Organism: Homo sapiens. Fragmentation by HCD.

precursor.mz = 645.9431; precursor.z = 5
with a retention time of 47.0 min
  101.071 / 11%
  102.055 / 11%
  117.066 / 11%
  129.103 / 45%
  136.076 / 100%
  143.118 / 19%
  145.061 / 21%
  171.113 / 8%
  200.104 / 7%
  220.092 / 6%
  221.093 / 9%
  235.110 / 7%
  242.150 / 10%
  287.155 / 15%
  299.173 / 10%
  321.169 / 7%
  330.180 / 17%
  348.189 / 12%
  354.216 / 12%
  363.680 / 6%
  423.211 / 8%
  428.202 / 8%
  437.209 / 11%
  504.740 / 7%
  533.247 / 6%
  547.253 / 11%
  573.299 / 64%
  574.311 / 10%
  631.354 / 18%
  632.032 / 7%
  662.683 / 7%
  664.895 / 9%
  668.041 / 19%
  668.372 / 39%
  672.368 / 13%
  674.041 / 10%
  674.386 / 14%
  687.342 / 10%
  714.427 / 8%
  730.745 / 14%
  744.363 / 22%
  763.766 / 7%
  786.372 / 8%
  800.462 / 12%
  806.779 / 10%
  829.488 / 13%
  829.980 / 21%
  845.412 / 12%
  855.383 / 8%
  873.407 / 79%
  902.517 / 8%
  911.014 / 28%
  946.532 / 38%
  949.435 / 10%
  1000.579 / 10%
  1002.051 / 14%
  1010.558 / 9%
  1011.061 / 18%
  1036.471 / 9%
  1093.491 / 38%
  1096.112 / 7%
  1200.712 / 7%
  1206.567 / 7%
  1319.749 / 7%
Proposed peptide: SGSGRELGEYGLQAYTEVKTVTVKVPQKNS [99%]
Modified residues: none
Formula: C140H229N39O48
Intensity explained: 75%
Precursor neutral mass: 3224.679 Da
Labelled peaks: imm. Q 101.07, imm. E 102.06, a2 117.07, imm. Y 136.08, int LG-CO 143.12, b2 145.06, int LG 171.11, int QA 200.10, y2 220.09, int YG 221.09, int AY 235.11, int LQ 242.15, y5++ 287.16, int GLQ 299.17, y3-H2O 330.18, y3 348.19, int PQK 354.22, b8-H2O++ 363.68, b9-H2O++ 428.20, b9++ 437.21, b11++ 547.25, y5 573.30, y17+++ 631.35, y12++ 664.90, y6 672.37, y18+++ 674.04, b7 687.34, y13++ 714.43, y20+++ 730.75, b8 744.36, y7 800.46, y15++ 829.49, a9 845.41, b9 873.41, y16++ 911.01, y17++ 946.53, y9 1000.58, y18-NH3++ 1002.05, y18++ 1010.56, y18++ isotope 1011.06, b10 1036.47, b11 1093.49, y11 1200.71, b12 1206.57